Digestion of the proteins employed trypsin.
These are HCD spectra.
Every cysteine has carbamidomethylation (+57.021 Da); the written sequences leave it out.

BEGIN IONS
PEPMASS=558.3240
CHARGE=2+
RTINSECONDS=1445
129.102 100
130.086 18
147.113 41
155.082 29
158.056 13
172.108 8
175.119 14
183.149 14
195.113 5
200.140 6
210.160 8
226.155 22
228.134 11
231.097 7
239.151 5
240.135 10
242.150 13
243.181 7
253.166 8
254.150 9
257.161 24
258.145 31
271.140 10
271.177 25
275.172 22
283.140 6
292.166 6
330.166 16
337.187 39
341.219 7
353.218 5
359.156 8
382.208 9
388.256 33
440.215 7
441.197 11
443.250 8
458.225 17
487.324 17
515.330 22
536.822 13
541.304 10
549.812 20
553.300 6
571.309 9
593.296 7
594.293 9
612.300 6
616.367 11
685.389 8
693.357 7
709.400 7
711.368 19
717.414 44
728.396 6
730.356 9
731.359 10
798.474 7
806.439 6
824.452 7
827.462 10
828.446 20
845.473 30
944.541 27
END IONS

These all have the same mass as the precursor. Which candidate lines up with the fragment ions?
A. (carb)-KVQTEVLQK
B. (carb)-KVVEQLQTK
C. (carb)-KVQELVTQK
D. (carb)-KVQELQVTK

A
Number of matched b and y ions: 11 for A, 5 for B, 7 for C and 6 for D.

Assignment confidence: almost certain, 99%
Peak annotations: 129.10 is y1-H2O | 130.09 is y1-NH3 | 147.11 is y1 | 172.11 is b1 | 200.14 is internal VQ-CO | 228.13 is internal VQ | 231.10 is internal TE | 242.15 is internal LQ | 243.18 is a2 | 253.17 is b2-H2O | 254.15 is b2-NH3 | 257.16 is y2-H2O | 258.15 is y2-NH3 | 271.18 is b2 | 275.17 is y2 | 330.17 is internal TEV | 341.22 is internal VLQ | 359.16 is internal QTE | 382.21 is b3-NH3 | 388.26 is y3 | 443.25 is internal TEVL | 458.23 is internal VQTE | 487.32 is y4 | 549.81 is parent-NH3++ | 612.30 is b5-NH3 | 616.37 is y5 | 711.37 is b6-NH3 | 717.41 is y6 | 728.40 is b6 | 824.45 is b7-NH3 | 827.46 is y7-H2O | 828.45 is y7-NH3 | 845.47 is y7 | 944.54 is y8